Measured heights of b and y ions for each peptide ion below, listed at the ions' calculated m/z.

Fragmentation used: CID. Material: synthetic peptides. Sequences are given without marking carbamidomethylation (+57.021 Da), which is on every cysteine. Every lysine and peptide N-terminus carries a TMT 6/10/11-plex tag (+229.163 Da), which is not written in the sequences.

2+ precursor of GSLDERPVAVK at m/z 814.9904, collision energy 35
- 287.192	3 <b1>
- 374.224	5 <b2>
- 376.276	19 <y1>
- 449.805	13 <y6^2>
- 475.344	9 <y2>
- 487.308	6 <b3>
- 514.327	76 <y7^2>
- 546.381	12 <y3>
- 571.840	4 <y8^2>
- 577.822	5 <b9^2>
- 602.335	100 <b4>
- 627.356	5 <b10^2>
- 628.382	1 <y9^2>
- 645.450	3 <y4>
- 671.898	2 <y10^2>
- 731.377	15 <b5>
- 742.502	45 <y5>
- 887.478	14 <b6>
- 898.604	16 <y6>
- 1027.646	82 <y7>
- 1083.600	3 <b8>
- 1142.673	4 <y8>
- 1154.637	4 <b9>
- 1253.705	10 <b10>
- 1255.757	1 <y9>
- 1342.789	1 <y10>

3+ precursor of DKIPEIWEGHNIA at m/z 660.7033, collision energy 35
- 345.197	9 <b1>
- 408.273	27 <b3^2>
- 521.321	36 <b5^2>
- 577.863	18 <b6^2>
- 640.305	9 <y6>
- 670.903	27 <b7^2>
- 735.424	100 <b8^2>
- 763.935	73 <b9^2>
- 818.456	27 <y12^2>
- 832.464	36 <b10^2>
- 889.486	18 <b11^2>
- 912.592	9 <b4>

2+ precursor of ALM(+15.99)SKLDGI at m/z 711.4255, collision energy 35
- 301.207	4 <b1>
- 414.291	4 <b2>
- 503.312	4 <b5^2>
- 559.854	7 <b6^2>
- 561.327	2 <b3>
- 617.367	100 <b7^2>
- 645.878	5 <b8^2>
- 648.359	1 <b4>
- 774.492	1 <y5>
- 861.524	5 <y6>
- 1008.560	2 <y7>
- 1121.644	2 <y8>